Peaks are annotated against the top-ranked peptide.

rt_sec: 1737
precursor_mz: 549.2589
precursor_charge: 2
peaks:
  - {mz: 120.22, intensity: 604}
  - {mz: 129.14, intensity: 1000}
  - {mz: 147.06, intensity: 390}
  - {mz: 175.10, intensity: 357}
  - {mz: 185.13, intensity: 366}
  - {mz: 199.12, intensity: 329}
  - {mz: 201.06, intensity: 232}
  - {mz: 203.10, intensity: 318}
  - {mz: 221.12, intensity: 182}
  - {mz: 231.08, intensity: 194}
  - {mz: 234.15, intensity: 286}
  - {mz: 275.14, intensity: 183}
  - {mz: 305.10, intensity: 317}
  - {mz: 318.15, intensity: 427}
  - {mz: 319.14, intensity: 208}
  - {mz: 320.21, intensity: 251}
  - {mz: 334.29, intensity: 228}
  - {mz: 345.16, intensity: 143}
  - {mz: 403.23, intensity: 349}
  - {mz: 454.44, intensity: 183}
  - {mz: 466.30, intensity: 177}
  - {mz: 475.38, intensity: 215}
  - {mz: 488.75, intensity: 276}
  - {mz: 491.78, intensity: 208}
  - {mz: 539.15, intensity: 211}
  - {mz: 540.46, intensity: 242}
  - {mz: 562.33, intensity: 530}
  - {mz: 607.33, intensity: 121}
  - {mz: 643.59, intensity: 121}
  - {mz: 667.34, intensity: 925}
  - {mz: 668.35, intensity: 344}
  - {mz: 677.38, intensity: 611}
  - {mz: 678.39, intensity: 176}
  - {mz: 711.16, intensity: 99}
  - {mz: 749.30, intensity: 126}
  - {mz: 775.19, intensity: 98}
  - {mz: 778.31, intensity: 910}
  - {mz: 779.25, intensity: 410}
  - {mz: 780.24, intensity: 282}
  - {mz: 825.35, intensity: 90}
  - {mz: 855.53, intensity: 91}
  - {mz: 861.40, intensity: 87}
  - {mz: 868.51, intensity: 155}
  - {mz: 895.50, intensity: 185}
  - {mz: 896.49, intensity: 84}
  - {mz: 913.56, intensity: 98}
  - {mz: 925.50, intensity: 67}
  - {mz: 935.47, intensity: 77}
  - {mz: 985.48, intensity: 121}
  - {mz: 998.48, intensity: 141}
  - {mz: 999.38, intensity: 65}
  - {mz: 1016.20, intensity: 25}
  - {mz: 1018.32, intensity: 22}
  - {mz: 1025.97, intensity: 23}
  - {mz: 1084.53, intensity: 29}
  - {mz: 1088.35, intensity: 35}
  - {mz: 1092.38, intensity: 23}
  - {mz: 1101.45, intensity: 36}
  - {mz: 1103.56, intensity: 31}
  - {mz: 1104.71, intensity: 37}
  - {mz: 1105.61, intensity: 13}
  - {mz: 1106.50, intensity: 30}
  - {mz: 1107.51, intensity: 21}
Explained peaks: y1 +K at 147.06, y2 +S at 234.15, y3 +A at 305.10, y5 +GI at 475.38, y6 +S at 562.33, y7 +D at 677.38, y8 +T at 778.31, y9 +F at 925.50, y10 2+ +G at 491.78, b3 +DGF at 320.21, y1-H2O at 129.14, y9-H2O 2+ at 454.44, b4-H2O at 403.23, b8-H2O at 775.19, precursor-H2O 2+ at 540.46, imm. F at 120.22, y7 iso1 at 678.39, y8 iso1 at 779.25
Interpretation: DGFTDSGIASK
Reliability: 0.99
PTMs: none
Formula: C46H72N12O19
Calculated mass: 1096.5037 Da
Error: -0.4 ppm
Cleavages seen: 9 of 10
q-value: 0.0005
Order not fixed by the main ion series: G7-I8

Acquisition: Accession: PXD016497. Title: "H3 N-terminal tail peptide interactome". The sample under study is from Xenopus laevis. Experimental condition: material: egg extract; extract: biotinylated H3.3 N-terminal tail peptide pull-down, streptavidin beads. The proteins underwent trypsin digestion. Note that the data were acquired on Orbitrap Fusion with HCD fragmentation. Fragment masses are of low resolution, good to about 0.5 m/z.